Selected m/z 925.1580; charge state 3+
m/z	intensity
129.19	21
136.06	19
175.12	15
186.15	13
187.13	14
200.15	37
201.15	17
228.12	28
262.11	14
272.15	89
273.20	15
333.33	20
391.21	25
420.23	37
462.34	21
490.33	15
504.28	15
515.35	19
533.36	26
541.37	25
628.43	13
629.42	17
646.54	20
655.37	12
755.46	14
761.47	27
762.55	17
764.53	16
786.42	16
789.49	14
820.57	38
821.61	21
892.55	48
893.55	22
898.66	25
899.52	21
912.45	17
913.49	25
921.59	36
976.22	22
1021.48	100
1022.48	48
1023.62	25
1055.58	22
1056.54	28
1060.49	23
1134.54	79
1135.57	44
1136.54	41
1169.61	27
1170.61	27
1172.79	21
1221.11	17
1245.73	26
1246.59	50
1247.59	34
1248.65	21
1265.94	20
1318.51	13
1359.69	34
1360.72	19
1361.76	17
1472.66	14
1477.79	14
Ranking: {"NLGKQPFLGTLQDNLIEMDILSASR": 0.99}
PTMs: none
Precursor error: +1.5 ppm
Intensity explained: 48%
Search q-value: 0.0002
From protein: Teneurin-4 (Tenm4, Q3UHK6)
Precursor neutral mass: 2772.452 Da
Peak annotations: y1 175.12 | a2 200.15 | b2 228.12 | y2 262.11 | y3 333.33 | y4 420.23 | y5-H2O 515.35 | y5 533.36 | b5 541.37 | y6-H2O 628.43 | y6-NH3 629.42 | y6 646.54 | y7 761.47 | y7 iso1 762.55 | b15++ 820.57 | y8 892.55 | y8 iso1 893.55 | b8 898.66 | y9 1021.48 | y9 iso1 1022.48 | b19-H2O++ 1055.58 | b10 1056.54 | y10 1134.54 | y10 iso1 1135.57 | b11 1169.61 | b22++ 1221.11

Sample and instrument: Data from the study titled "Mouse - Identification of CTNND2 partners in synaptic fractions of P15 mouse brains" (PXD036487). Taxonomy: Mus musculus. enzyme=trypsin. Peptides were fragmented with HCD and the spectra were recorded on Orbitrap Fusion. Fragment tolerance: 0.5 m/z.